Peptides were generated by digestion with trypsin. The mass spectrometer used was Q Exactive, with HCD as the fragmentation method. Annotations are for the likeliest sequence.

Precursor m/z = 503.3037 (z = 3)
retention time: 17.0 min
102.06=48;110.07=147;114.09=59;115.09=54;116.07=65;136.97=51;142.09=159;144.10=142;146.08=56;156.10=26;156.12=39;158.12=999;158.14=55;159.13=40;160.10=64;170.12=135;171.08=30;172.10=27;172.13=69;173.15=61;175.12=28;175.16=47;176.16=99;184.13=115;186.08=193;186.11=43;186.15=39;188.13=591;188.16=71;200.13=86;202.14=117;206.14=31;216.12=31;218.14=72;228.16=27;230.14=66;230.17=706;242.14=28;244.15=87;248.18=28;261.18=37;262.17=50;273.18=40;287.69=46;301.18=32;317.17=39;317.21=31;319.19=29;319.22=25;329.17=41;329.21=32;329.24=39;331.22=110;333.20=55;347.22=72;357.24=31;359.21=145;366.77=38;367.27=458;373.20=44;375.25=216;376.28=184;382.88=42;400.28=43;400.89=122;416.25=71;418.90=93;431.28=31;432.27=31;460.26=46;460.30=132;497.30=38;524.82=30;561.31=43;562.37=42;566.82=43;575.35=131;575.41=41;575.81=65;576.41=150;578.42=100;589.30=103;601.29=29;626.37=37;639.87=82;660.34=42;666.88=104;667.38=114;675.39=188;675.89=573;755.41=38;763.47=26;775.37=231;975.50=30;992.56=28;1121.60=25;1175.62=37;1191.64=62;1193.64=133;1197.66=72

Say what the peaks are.
230.17 whole tag
367.27 y2^2+
775.37 b5
376.28 y1
359.21 b1
460.30 y4^2+
575.35 y6^2+
331.22 a1
589.30 b3
102.06 imm. E
460.26 b2
566.82 b6^2+
561.31 a3
660.34 b4
497.30 p-18^3+
432.27 a2
524.82 y5^2+

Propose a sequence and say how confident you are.
[TMT6plex]-ETEADK[TMT6plex]K[TMT6plex]
Estimated probability: 0.98
Could also be: none in contention

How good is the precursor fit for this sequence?
Error in ppm: +2.0 (calculated m/z 503.3027).

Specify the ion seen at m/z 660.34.
Ion b4 is the peak at m/z 660.34: the first 4 residues (ETEA), charge 1+.

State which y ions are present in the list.
y1, y2, y4, y5 and y6.